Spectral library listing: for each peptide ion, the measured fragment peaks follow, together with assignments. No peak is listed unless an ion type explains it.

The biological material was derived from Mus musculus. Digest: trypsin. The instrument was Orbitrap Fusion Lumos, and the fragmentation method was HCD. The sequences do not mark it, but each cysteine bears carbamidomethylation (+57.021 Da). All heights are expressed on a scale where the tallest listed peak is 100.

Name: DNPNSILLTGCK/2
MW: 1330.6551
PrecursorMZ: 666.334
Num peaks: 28
129.102 10 y1-H2O
147.113 8 y1
184.108 8 NP-CO internal
202.082 12 a2
212.066 7 b2-H2O
212.103 35 NP internal
213.050 8 b2-NH3
230.077 25 b2
299.136 24 a3
307.143 8 y2
327.133 7 b3
364.165 24 y3
412.218 9 PNSI internal
424.146 5 b4-NH3
465.212 46 y4
511.180 6 b5-NH3
542.794 19 y10-H2O^2+
543.290 25 y10-NH3^2+
551.800 100 y10^2+
578.296 46 y5
657.822 8 precursor-NH3^2+
691.379 92 y6
804.463 26 y7
891.495 56 y8
988.516 6 y9-NH3
1005.538 35 y9
1085.568 8 y10-NH3
1102.589 50 y10
Confidence: 99%

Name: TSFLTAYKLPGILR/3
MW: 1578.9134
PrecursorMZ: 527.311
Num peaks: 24
136.075 84 immonium Y
161.092 32 a2
175.119 21 y1
189.087 19 b2
268.165 8 LPG internal
278.184 15 y5^2+
318.144 17 b3-H2O
336.155 8 b3
458.309 8 y4
515.824 9 y9^2+
555.361 100 y5
566.348 36 y10^2+
603.310 20 b6-H2O
622.890 24 y11^2+
668.445 33 y6
696.424 24 y12^2+
696.925 28 y12^2+ 13C
739.939 13 y13^2+
740.440 15 y13^2+ 13C
740.940 23 y13^2+ 13C2
796.539 21 y7
959.603 18 y8
1030.640 13 y9
1131.687 7 y10
Confidence: 99%

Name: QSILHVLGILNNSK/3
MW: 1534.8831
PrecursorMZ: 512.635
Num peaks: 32
129.102 25 y1-H2O
130.086 10 y1-NH3
143.117 13 LG-CO internal
147.113 11 y1
171.113 14 LG internal
185.165 18 VL-CO internal
213.160 13 VL internal
228.134 12 LN internal
234.145 13 y2
251.150 14 LH internal
281.161 62 b5-H2O^2+
330.695 32 b6-H2O^2+
348.188 13 y3
415.748 15 b8-H2O^2+
424.255 26 b4-H2O
445.205 13 y4-NH3
462.230 45 y4
506.631 24 precursor-H2O^3+
547.820 13 y10^2+
561.314 28 b5-H2O
562.298 57 b5-NH3
575.315 94 y5
579.326 12 b5
660.383 12 b6-H2O
661.367 40 b6-NH3
688.395 11 y6
745.420 100 y7
774.454 15 b7-NH3
831.472 53 b8-NH3
858.503 73 y8
944.555 14 b9-NH3
957.576 10 y9
Confidence: 99%